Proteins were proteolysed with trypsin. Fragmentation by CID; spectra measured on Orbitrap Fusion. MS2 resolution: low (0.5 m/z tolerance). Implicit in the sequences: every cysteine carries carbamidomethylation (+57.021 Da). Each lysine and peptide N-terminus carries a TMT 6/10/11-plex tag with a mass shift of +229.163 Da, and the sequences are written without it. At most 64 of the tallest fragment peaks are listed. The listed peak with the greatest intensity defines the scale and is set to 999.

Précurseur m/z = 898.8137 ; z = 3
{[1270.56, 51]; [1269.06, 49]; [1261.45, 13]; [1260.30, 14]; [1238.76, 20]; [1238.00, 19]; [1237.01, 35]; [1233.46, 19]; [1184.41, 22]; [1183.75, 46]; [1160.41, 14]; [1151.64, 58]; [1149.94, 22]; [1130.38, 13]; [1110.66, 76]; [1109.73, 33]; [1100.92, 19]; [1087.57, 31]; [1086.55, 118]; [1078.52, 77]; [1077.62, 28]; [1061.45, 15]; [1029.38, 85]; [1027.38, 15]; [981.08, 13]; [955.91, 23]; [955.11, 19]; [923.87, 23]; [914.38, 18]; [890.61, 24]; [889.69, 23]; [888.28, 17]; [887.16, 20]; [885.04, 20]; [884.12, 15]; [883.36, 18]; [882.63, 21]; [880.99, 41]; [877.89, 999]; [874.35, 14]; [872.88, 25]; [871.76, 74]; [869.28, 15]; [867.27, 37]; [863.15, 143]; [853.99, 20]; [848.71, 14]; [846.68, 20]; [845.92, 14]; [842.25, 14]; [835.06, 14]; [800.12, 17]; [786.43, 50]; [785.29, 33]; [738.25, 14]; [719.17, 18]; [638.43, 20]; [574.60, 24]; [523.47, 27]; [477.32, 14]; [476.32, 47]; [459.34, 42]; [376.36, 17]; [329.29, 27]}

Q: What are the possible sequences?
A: VFPPDEIEQVSNKDDM[Oxidation]K
Probability: 99%

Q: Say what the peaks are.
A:
523.47,y2 +M[Oxidation]K
1110.66,y5 +KDD
1183.75,y16++
329.29,b1 +V
476.32,b2 +F
1029.38,b14++
1086.55,b15++ +D
1077.62,b15-H2O++
477.32,b2 isotope

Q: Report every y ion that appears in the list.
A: y2, y5 and y16.